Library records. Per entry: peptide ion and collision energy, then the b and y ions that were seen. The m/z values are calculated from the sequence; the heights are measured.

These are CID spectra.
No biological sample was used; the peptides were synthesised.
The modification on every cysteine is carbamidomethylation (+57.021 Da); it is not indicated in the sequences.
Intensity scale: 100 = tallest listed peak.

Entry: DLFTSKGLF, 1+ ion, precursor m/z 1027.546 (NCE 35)
376.187 / 7% [b3] | 464.287 / 20% [y4] | 477.234 / 11% [b4] | 551.319 / 15% [y5] | 564.266 / 16% [b5] |
652.366 / 17% [y6] | 692.361 / 9% [b6] | 749.383 / 29% [b7] | 799.435 / 14% [y7] | 862.467 / 100% [b8] |
912.519 / 20% [y8]

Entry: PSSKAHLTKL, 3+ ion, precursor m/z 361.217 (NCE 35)
132.102 / 8% [y1] | 185.092 / 8% [b2] | 260.197 / 4% [y2] | 304.661 / 16% [b6 2+] | 306.197 / 10% [y5 2+] |
341.716 / 9% [y6 2+] | 400.219 / 4% [b4] | 405.763 / 4% [y7 2+] | 411.727 / 6% [b8 2+] | 449.279 / 35% [y8 2+] |
471.256 / 1% [b5] | 474.329 / 16% [y4] | 475.775 / 35% [b9 2+] | 492.795 / 100% [y9 2+] | 608.315 / 2% [b6] |
611.388 / 1% [y5] | 682.425 / 4% [y6] | 721.399 / 2% [b7] | 822.447 / 2% [b8]

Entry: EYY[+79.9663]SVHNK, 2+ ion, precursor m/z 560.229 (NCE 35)
249.145 / 2% [y4 2+] | 261.156 / 89% [y2] | 293.113 / 20% [b2] | 398.215 / 100% [y3] | 414.176 / 66% [y6 2+] |
430.155 / 14% [b6 2+] | 487.176 / 24% [b7 2+] | 495.708 / 54% [y7 2+] | 497.283 / 51% [y4] | 536.143 / 30% [b3] |
584.315 / 66% [y5] | 623.175 / 11% [b4] | 722.243 / 12% [b5] | 827.345 / 94% [y6] | 859.302 / 20% [b6] |
973.345 / 27% [b7] | 990.408 / 4% [y7]

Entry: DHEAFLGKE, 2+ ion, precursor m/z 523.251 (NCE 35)
148.060 / 2% [y1] | 253.093 / 63% [b2] | 276.155 / 11% [y2] | 300.624 / 1% [b5 2+] | 332.687 / 1% [y6 2+] |
333.177 / 31% [y3] | 382.136 / 37% [b3] | 446.261 / 20% [y4] | 449.725 / 20% [b8 2+] | 453.173 / 24% [b4] |
465.738 / 63% [y8 2+] | 593.329 / 29% [y5] | 600.241 / 39% [b5] | 664.366 / 60% [y6] | 713.325 / 80% [b6] |
770.347 / 74% [b7] | 793.409 / 100% [y7] | 898.442 / 24% [b8]